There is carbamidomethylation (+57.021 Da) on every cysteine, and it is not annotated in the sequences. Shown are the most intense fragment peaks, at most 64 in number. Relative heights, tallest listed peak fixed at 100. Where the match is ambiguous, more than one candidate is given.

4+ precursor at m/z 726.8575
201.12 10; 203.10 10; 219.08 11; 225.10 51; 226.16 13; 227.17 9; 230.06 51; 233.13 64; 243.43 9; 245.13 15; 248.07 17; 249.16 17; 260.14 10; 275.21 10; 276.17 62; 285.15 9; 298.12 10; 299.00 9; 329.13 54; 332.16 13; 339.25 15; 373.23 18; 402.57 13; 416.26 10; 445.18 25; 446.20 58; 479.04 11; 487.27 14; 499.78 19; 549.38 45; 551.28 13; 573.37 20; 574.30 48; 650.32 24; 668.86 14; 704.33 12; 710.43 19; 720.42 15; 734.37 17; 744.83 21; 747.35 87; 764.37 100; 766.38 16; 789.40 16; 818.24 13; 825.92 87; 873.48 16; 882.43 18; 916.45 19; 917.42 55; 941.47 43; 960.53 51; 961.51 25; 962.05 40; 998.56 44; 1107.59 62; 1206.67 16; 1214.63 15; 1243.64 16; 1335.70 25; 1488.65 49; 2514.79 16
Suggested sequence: (+43.01)-FKPAYNPYTEPSMEVFSYHQGLKK
Chance of being right: 0.99
Modified residues: carbamylation on the N-terminus | Precursor error: +1.9 ppm | Intensity explained: 37% | Backbone bonds with an ion: 12 of 23 | From protein: Phenylalanine--tRNA ligase alpha subunit (FARSA, Q9Y285) | Residues: 405-428 | Species: Homo sapiens | Observed mass: 2903.401 Da
Peaks accounted for: y2+ = 275.21 | y5+ = 573.37 | y6+ = 710.43 | y7+ = 873.48 | y8+ = 960.53 | y9+ = 1107.59 | y10+ = 1206.67 | y11+ = 1335.70 | y14++ = 825.92 | b4+ = 487.27 | b5+ = 650.32 | b6+ = 764.37 | b6-NH3+ = 747.35 | int. PAY = 332.16 | int. EPSM = 445.18 | int. PAYN = 446.20

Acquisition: The material is from Homo sapiens. Digestion protease: trypsin. The method of fragmentation was HCD.